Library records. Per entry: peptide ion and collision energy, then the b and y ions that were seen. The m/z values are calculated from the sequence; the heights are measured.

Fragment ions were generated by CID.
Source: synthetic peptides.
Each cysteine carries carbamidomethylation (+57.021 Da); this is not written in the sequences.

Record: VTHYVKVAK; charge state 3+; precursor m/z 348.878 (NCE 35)
147.113 7 y1
159.113 3 y3^2+
169.595 1 b3^2+
201.123 13 b2
218.150 3 y2
223.160 2 y4^2+
251.126 1 b4^2+
272.694 2 y5^2+
300.661 3 b5^2+
317.218 10 y3
338.182 6 b3
354.226 1 y6^2+
364.708 8 b6^2+
414.242 13 b7^2+
422.756 92 y7^2+
445.313 7 y4
449.761 9 b8^2+
473.279 100 y8^2+
501.246 2 b4
544.382 3 y5
600.314 3 b5
707.445 5 y6
728.409 1 b6

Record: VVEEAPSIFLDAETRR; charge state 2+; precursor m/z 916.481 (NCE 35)
328.187 2 b3
331.220 1 y2
432.268 13 y3
457.229 4 b4
504.267 1 y8^2+
528.266 9 b5
560.809 4 y9^2+
561.310 3 y4
604.325 1 y10^2+
625.319 4 b6
632.347 100 y5
652.852 34 y11^2+
688.370 98 y12^2+
712.351 3 b7
747.374 7 y6
752.891 49 y13^2+
817.413 10 y14^2+
825.435 14 b8
829.425 1 b15^2+
860.458 4 y7
866.947 7 y15^2+
972.504 5 b9
1007.527 7 y8
1085.588 3 b10
1120.611 2 y9
1200.615 14 b11
1207.643 3 y10
1271.652 2 b12
1304.696 15 y11
1375.733 1 y12
1400.694 3 b13
1504.775 1 y13
1633.818 1 y14
1657.843 12 b15

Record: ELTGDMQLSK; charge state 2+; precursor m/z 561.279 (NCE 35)
234.145 28 y2
243.134 12 b2
344.182 5 b3
347.229 29 y3
361.181 3 y6^2+
389.692 1 y7^2+
401.203 1 b4
440.216 100 y8^2+
475.287 29 y4
496.758 4 y9^2+
516.230 9 b5
606.328 42 y5
647.271 2 b6
721.355 17 y6
775.329 3 b7
778.376 46 y7
879.424 58 y8
888.413 5 b8
975.445 6 b9
992.508 4 y9

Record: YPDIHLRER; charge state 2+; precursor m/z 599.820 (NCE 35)
175.119 5 y1
261.123 2 b2
287.177 1 y4^2+
304.162 3 y2
355.706 5 y5^2+
370.192 1 b6^2+
376.150 5 b3
412.248 100 y6^2+
460.263 7 y3
469.762 49 y7^2+
489.234 2 b4
512.764 1 b8^2+
518.288 9 y8^2+
573.347 6 y4
626.293 2 b5
710.406 5 y5
739.377 2 b6
823.490 3 y6
895.478 2 b7
938.517 2 y7
1024.521 13 b8
1035.569 1 y8

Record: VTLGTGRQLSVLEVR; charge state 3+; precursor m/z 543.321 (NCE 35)
175.119 1 y1
201.123 7 b2
202.119 1 y3^2+
258.661 1 y4^2+
274.187 5 y2
308.195 1 y5^2+
314.207 1 b3
343.203 1 b7^2+
351.711 1 y6^2+
371.229 1 b4
403.230 8 y3
407.233 2 b8^2+
408.253 1 y7^2+
463.775 7 b9^2+
472.277 2 b5
472.282 2 y8^2+
507.291 4 b10^2+
516.314 16 y4
550.333 1 y9^2+
556.825 6 b11^2+
578.844 7 y10^2+
613.367 4 b12^2+
615.382 8 y5
629.367 7 y11^2+
657.878 28 y12^2+
677.888 4 b13^2+
685.399 1 b7
702.414 12 y6
714.420 100 y13^2+
727.422 1 b14^2+
764.944 13 y14^2+
813.458 1 b8
815.499 1 y7
926.542 2 b9
943.557 1 y8
1013.574 1 b10
1099.658 1 y9
1112.642 1 b11
1156.680 1 y10
1225.726 1 b12
1314.749 1 y12
1354.769 1 b13

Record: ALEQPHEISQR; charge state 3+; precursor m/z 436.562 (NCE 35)
175.119 1 y1
185.128 10 b2
252.150 1 y4^2+
303.178 1 y2
314.171 1 b3
316.672 1 y5^2+
385.201 2 y6^2+
390.210 2 y3
403.196 1 b7^2+
433.728 1 y7^2+
442.230 1 b4
459.738 1 b8^2+
497.757 6 y8^2+
503.254 1 b9^2+
503.294 1 y4
539.282 1 b5
562.278 100 y9^2+
567.283 1 b10^2+
618.820 3 y10^2+
632.336 2 y5
676.341 1 b6
769.395 1 y6
866.448 1 y7
918.468 1 b8
994.506 1 y8

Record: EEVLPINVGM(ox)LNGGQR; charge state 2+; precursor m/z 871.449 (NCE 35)
259.092 1 b2
303.178 1 y2
358.161 10 b3
360.199 1 y3
417.220 4 y4
471.245 8 b4
474.240 1 y9^2+
531.261 7 y10^2+
531.263 7 y5
568.298 2 b5
587.803 1 y11^2+
636.330 79 y12^2+
644.347 6 y6
681.382 8 b6
692.872 32 y13^2+
742.406 6 y14^2+
791.383 5 y7
795.425 3 b7
806.927 1 y15^2+
848.404 45 y8
894.493 11 b8
947.473 11 y9
951.515 1 b9
1061.516 30 y10
1098.550 2 b10
1174.600 3 y11
1211.634 4 b11
1271.652 100 y12
1325.677 3 b12
1382.698 1 b13
1384.737 5 y13
1439.720 1 b14
1483.805 1 y14
1567.778 1 b15

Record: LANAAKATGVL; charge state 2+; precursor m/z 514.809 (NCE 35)
185.128 9 b2
231.170 2 y2
285.174 3 b6^2+
288.192 4 y3
299.171 10 b3
330.208 1 y7^2+
370.208 23 b4
371.216 6 b8^2+
389.239 3 y4
422.748 20 y9^2+
441.246 9 b5
449.261 100 b10^2+
458.267 26 y10^2+
460.277 5 y5
569.341 6 b6
588.372 15 y6
640.378 6 b7
659.409 55 y7
730.446 12 y8
741.425 10 b8
798.447 19 b9
844.489 34 y9
897.515 49 b10
915.526 3 y10

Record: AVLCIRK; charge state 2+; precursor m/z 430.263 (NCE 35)
147.113 3 y1
171.113 17 b2
284.197 4 b3
288.668 3 y4^2+
303.214 5 y2
345.210 100 y5^2+
357.210 2 b6^2+
394.744 16 y6^2+
416.298 12 y3
444.228 1 b4
557.312 1 b5
576.329 38 y4
689.413 61 y5
713.413 11 b6
788.481 1 y6

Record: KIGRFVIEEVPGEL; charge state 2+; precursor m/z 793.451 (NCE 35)
242.186 1 b2
261.145 1 y2
299.208 1 b3
318.166 1 y3
407.769 1 b7^2+
415.219 51 y4
455.309 1 b4
472.290 1 b8^2+
514.287 5 y5
536.811 1 b9^2+
586.345 6 b10^2+
602.377 1 b5
634.872 4 b11^2+
643.330 1 y6
644.351 1 y11^2+
663.382 3 b12^2+
701.446 4 b6
727.904 33 b13^2+
729.404 2 y13^2+
772.372 1 y7
814.530 8 b7
885.456 1 y8
943.572 7 b8
984.525 1 y9
1072.615 11 b9
1131.593 1 y10
1171.683 100 b10
1268.736 1 b11
1287.694 1 y11
1325.758 1 b12
1344.716 2 y12
1454.800 1 b13
1457.800 1 y13

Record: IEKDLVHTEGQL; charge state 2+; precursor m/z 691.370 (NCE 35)
243.134 9 b2
260.160 2 y2
317.182 5 y3
342.669 1 y6^2+
371.229 4 b3
392.203 3 y7^2+
418.237 1 b7^2+
446.225 4 y4
468.761 1 b8^2+
486.256 15 b4
506.259 1 y9^2+
533.282 8 b9^2+
547.272 19 y5
561.793 9 b10^2+
570.306 44 y10^2+
599.340 18 b5
625.822 100 b11^2+
634.828 32 y11^2+
684.331 51 y6
698.408 16 b6
783.400 23 y7
835.467 35 b7
896.484 11 y8
936.515 12 b8
1011.511 21 y9
1065.557 18 b9
1122.579 9 b10
1139.605 13 y10
1250.638 1 b11
1268.648 1 y11

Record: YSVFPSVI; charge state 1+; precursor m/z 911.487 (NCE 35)
318.202 1 y3
350.171 1 b3
415.255 100 y4
497.239 5 b4
562.324 40 y5
594.292 5 b5
661.392 6 y6
681.324 8 b6
748.424 1 y7
780.393 99 b7

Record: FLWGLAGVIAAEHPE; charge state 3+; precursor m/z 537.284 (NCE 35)
245.113 9 y2
256.111 1 y4^2+
261.160 10 b2
291.630 2 y5^2+
327.148 9 y6^2+
382.172 10 y3
383.690 27 y7^2+
433.224 7 y8^2+
447.239 6 b3
461.735 15 y9^2+
504.261 100 b4
511.215 62 y4
553.796 3 y11^2+
582.252 37 y5
582.306 37 y12^2+
617.345 10 b5
653.289 40 y6
675.346 43 y13^2+
683.369 30 b13^2+
688.382 9 b6
745.403 15 b7
766.373 22 y7
844.472 39 b8
957.556 13 b9
1028.593 4 b10

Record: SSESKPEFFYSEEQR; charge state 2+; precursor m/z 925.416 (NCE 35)
303.178 1 y2
304.114 1 b3
373.172 2 b7^2+
391.146 3 b4
432.220 2 y3
519.241 2 b5
520.240 1 b9^2+
553.251 1 y8^2+
561.263 1 y4
601.772 1 b10^2+
616.294 1 b6
648.295 5 y5
666.299 3 y10^2+
730.346 6 y11^2+
745.336 2 b7
773.862 14 y12^2+
811.358 8 y6
838.360 2 b14^2+
838.384 2 y13^2+
881.900 1 y14^2+
892.405 4 b8
958.427 8 y7
1039.473 3 b9
1105.495 8 y8
1202.536 2 b10
1234.537 3 y9
1289.568 1 b11
1331.590 100 y10
1418.611 2 b12
1459.685 1 y11
1546.717 1 y12
1547.654 3 b13
1675.712 1 b14
1675.760 1 y13